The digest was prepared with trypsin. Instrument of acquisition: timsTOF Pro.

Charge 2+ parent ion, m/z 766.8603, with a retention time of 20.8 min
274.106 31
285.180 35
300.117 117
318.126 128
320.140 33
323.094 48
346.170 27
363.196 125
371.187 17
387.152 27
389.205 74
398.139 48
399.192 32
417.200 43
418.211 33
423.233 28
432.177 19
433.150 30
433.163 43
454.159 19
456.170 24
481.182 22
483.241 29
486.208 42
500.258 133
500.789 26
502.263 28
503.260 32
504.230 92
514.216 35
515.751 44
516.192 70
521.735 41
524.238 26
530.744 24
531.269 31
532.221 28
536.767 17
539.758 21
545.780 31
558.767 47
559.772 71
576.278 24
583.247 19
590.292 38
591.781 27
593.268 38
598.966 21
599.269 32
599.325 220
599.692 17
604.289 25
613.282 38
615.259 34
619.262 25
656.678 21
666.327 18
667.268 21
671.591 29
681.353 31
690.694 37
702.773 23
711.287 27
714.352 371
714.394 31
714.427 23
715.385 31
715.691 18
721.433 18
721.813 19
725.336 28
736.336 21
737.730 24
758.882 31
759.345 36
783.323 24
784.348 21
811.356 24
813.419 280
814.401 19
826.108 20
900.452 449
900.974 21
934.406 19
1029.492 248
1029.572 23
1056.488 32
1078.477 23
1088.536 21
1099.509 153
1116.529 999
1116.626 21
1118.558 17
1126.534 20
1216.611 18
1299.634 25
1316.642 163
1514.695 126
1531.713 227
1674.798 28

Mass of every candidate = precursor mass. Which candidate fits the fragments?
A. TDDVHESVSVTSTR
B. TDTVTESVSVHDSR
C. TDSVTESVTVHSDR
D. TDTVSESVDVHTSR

D, namely TDTVSESVDVHTSR.

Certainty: 0.99
Assigned peaks:
* 1116.529 = y10
* 900.452 = y8
* 714.352 = y6
* 813.419 = y7
* 1029.492 = y9
* 599.325 = y5
* 1316.642 = y12
* 1099.509 = y10-17
* 500.258 = y4
* 318.126 = b3
* 363.196 = y3
* 300.117 = b3-18
* 504.230 = b5
* 389.205 = a4
* 558.767 = y10^2+
* 417.200 = b4
* 615.259 = b6-18
* 399.192 = b4-18
* 346.170 = y3-17
* 934.406 = b9